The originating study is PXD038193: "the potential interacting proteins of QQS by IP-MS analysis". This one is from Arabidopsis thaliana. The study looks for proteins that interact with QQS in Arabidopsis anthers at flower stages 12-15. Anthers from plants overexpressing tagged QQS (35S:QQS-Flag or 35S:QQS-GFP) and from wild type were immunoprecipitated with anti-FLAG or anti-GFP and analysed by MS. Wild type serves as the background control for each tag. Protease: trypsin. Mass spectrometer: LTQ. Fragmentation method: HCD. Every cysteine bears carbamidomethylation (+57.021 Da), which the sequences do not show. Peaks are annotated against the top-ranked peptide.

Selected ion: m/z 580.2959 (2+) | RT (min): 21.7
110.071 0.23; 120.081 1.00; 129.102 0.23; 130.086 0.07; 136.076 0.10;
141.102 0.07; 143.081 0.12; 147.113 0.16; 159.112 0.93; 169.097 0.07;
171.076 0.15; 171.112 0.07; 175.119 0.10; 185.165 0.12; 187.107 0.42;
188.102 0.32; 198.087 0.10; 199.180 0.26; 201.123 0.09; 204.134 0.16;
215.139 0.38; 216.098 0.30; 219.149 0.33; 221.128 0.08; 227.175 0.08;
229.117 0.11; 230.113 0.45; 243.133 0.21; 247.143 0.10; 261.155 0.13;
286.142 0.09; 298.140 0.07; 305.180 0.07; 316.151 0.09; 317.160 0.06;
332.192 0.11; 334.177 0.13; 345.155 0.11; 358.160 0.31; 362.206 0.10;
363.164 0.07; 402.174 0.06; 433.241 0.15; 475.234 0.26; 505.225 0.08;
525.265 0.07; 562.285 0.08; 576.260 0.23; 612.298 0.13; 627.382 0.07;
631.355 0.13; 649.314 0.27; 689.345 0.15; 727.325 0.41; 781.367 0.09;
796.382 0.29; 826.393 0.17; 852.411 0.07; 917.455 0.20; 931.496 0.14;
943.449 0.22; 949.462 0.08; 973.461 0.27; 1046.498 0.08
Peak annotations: {"147.113": "y1", "261.155": "y2", "505.225": "y4", "576.260": "y5", "689.345": "y6", "917.455": "y8", "1046.498": "y9", "243.133": "b2", "358.160": "b3", "129.102": "y1-H2O", "130.086": "y1-NH3", "215.139": "a2"}
Top candidate: IEDLIADENK (99%)
Modifications: none; Molecular formula: C49H82N12O20; Monoisotopic mass: 1158.5768 Da; Precursor mass error: +0.4 ppm; Share of listed intensity explained: 19%; Backbone bonds with an ion: 8 of 9; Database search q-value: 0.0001; Measured neutral mass: 1158.577 Da